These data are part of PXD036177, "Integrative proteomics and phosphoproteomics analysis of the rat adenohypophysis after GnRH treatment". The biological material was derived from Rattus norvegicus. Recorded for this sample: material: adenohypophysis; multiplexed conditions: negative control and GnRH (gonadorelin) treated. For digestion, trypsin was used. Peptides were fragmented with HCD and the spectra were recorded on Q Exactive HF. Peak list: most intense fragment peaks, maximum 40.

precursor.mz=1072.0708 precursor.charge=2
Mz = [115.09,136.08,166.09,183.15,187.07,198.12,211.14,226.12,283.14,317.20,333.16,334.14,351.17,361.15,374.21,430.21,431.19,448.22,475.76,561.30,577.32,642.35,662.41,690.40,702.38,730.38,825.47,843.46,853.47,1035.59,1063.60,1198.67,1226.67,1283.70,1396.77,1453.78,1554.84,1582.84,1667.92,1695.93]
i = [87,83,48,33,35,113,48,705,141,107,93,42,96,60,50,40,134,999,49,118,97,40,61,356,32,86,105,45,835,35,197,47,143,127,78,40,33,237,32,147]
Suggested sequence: (+229.16)-SPYLYPLYGLGELPQGF (0.99)
Calculated monoisotopic mass: 2142.1240 Da | Error: +1.4 ppm | Matched intensity: 90% | Cleavages seen: 13 of 16 | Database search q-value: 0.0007 | Termini: one end was not made by the enzyme
Peak labels:
448.22	y(4)
853.47	b(5)
226.12	PQ internal
690.40	b(4)
1582.84	b(12)
1063.60	b(7)
1695.93	b(13)
1226.67	b(8)
283.14	PQG internal
1283.70	b(9)
561.30	y(5)
198.12	PQ-CO internal
317.20	b(1)
825.47	a(5)
577.32	b(3)
351.17	y(3)
333.16	y(3)-H2O
136.08	immonium Y
1396.77	b(10)
662.41	a(4)
374.21	PYL internal
166.09	y(1)
211.14	PL internal
1198.67	a(8)
334.14	y(3)-NH3
430.21	y(4)-H2O
1453.78	b(11)
187.07	GE internal
1554.84	a(12)
183.15	PL-CO internal
1667.92	a(13)